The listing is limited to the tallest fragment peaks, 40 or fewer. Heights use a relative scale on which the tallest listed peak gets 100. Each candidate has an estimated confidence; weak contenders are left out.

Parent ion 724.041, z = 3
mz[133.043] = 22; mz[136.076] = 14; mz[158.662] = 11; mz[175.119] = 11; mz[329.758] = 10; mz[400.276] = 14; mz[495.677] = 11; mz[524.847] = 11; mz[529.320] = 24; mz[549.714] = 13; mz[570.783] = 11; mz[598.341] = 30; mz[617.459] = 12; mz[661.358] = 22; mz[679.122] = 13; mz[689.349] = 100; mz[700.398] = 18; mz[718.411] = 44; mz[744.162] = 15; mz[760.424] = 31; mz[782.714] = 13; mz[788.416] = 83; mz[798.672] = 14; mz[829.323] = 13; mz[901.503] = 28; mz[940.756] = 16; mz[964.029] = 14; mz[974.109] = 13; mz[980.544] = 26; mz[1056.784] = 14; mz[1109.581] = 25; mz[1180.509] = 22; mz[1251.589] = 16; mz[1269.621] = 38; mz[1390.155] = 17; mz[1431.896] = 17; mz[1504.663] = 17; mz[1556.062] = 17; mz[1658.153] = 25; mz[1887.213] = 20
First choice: (tmt)-AVEC(cam)VLC(cam)EYVLSTLER
Confidence in the match: very strong, 99%
Mods: a TMT 6/10/11-plex tag on the N-terminus, carbamidomethylation on C4 and carbamidomethylation on C7
Elemental formula: C91[13C]4H157N22[15N]O30S2
Theoretical neutral mass: 2169.1013 Da
Backbone bonds with an ion: 9 of 15
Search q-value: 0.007
Protein match: Saposin (MGAL_10B011361, A0A8B6D0W8)
Position in protein: 567-582
Taxon: Mytilus galloprovincialis
Measured neutral mass: 2169.101 Da
Termini: one end was not made by the enzyme
Order not shown by the fragments: A1-V2, Y9-V10, L11-E15
Identified fragments: immonium C(cam) 133.043 | immonium Y 136.076 | y(1) 175.119 | b(2) 400.276 | b(3) 529.320 | a(4) 661.358 | b(4) 689.349 | y(6)-18 700.398 | y(6) 718.411 | a(5) 760.424 | b(5) 788.416 | b(6) 901.503 | y(8) 980.544 | y(9) 1109.581 | y(10) 1269.621

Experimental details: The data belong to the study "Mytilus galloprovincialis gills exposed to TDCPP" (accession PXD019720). This one is from Mytilus galloprovincialis. Conditions of this sample: run type: fraction series; material: gills; mixed conditions: control, solvent control (acetone) and TDCPP 10 µg/L at 7 and 28 days; extract: high pH reversed-phase peptide fraction; fraction: fraction 5. Enzymatic digestion was performed using trypsin. MS instrument: LTQ Orbitrap Elite.